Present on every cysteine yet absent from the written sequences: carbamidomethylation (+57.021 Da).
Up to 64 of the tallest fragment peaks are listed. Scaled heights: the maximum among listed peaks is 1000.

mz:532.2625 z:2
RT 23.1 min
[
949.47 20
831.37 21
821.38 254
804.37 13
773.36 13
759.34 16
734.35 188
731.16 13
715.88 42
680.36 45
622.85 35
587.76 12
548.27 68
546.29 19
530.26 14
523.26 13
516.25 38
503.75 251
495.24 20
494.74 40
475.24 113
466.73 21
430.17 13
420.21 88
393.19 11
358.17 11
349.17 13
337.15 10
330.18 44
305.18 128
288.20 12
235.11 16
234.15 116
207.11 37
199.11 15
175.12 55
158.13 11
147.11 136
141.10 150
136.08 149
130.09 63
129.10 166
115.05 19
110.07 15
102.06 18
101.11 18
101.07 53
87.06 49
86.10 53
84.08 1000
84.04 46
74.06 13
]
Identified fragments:
ion	m/z
y1 +K	147.11
y2 +S	234.15
y3 +A	305.18
y4 +D	420.21
y5 +Q	548.27
y6 +W	734.35
y7 +S	821.38
b2 +K(+114.04)S	330.18
b3 +W	516.25
b5 +QD	759.34
y1-H2O	129.10
y1-NH3	130.09
y5-H2O	530.26
p-H2O^2	523.26
int(WQD)	430.17
imm Q-NH3	84.04
imm K-NH3	84.08
imm Q	101.07
imm K	101.11
Interpretation: K(+114.04)SWQDASK
Chance of being right: 99%
Precursor error: +1.0 ppm | Intensity explained: 65% | Cleavages seen: 7 of 7 | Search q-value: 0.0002 | Source protein: Interferon-induced very large GTPase 1 (Gvin1, Q80SU7) | Location: 1029-1036 | Species: Mus musculus | Observed mass: 1062.510 Da

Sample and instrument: Sample species: Mus musculus. Sample conditions: material: macrophages; treatment: interleukin-4; extract: K-ε-GG ubiquitin remnant peptide enrichment. Enzyme used for proteolysis: trypsin. Peptides were fragmented with HCD and the spectra were recorded on Q Exactive.